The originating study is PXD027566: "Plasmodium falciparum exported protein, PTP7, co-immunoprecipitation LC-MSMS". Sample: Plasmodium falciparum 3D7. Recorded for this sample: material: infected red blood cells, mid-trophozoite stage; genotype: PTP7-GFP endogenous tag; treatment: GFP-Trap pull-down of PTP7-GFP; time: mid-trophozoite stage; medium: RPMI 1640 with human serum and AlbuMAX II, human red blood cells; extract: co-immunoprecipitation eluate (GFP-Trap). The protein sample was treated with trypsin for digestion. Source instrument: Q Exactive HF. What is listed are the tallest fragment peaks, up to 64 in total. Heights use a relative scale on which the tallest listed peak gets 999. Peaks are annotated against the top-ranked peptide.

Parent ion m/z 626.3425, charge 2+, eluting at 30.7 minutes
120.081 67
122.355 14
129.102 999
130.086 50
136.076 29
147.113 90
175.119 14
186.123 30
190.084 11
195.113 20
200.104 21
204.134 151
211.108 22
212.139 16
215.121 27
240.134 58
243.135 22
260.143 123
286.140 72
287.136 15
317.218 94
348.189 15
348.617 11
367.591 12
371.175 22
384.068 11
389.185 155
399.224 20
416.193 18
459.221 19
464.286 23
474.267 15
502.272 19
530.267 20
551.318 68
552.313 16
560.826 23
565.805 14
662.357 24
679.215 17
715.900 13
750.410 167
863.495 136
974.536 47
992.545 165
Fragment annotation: y1-H2O at 129.102; y7 at 750.410; y9 at 992.545; b3 at 389.185; y2 at 204.134; y8 at 863.495; b2 at 260.143; y3 at 317.218; y1 at 147.113; y5 at 551.318; immonium F at 120.081; y1-NH3 at 130.086; y9-H2O at 974.536; y2-H2O at 186.123; y6-NH3 at 662.357; y10^2+ at 560.826; y4 at 464.286; int. EI at 243.135; b3-H2O at 371.175; int. AQ at 200.104; b4 at 502.272; y10-NH3^2+ at 552.313; int. SFL at 348.189; int. AQS at 287.136
Call: MKEIAQSFLGK
Probability: 0.99
Alternative assignments: none
Modifications: none; Calculated monoisotopic mass: 1250.6693 Da; Intensity explained: 85%; Bonds covered: 9 of 10; Protein: Endoplasmic reticulum chaperone BIP (PF3D7_0917900, Q8I2X4); Residues: 151-161; Organism: Plasmodium falciparum; Observed mass: 1250.670 Da; Stretches of unproven order: A5-Q6